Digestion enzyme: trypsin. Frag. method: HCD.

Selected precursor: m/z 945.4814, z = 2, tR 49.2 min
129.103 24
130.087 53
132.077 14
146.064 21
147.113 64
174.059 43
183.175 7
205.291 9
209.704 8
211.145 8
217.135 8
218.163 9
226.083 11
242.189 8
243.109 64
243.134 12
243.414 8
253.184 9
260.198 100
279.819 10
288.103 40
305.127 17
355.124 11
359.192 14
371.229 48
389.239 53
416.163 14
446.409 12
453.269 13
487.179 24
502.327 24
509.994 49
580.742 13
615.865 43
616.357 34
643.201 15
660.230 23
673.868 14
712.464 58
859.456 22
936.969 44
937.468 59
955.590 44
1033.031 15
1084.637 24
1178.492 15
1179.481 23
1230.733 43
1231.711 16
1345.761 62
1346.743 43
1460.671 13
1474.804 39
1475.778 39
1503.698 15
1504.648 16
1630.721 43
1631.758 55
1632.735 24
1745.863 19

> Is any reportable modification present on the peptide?
Yes, it bears acetylation on the N-terminus.

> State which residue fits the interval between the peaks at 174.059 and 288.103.
The step is 114.044; asparagine (N) has residue mass 114.043 and matches it.

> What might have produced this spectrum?
[+42.0106]-MNQEDFQSRPILELK, probability 99%

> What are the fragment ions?
y1-H2O+ at 129.103, y1-NH3+ at 130.087, a1+ at 146.064, y1+ at 147.113, b1+ at 174.059, int(PI) at 211.145, y2-H2O+ at 242.189, int(NQ) at 243.109, int(LE) at 243.134, y2+ at 260.198, b2+ at 288.103, y3-H2O+ at 371.229, y3+ at 389.239, b3+ at 416.163, int(PILE) at 453.269, int(NQED) at 487.179, y4+ at 502.327, b9-H2O++ at 580.742, y10++ at 615.865, b5-NH3+ at 643.201, b5+ at 660.230, y6+ at 712.464, precursor-NH3++ at 936.969, precursor-NH3++ isotope at 937.468, y8+ at 955.590, b9+ at 1178.492, y10+ at 1230.733, y11+ at 1345.761, y12+ at 1474.804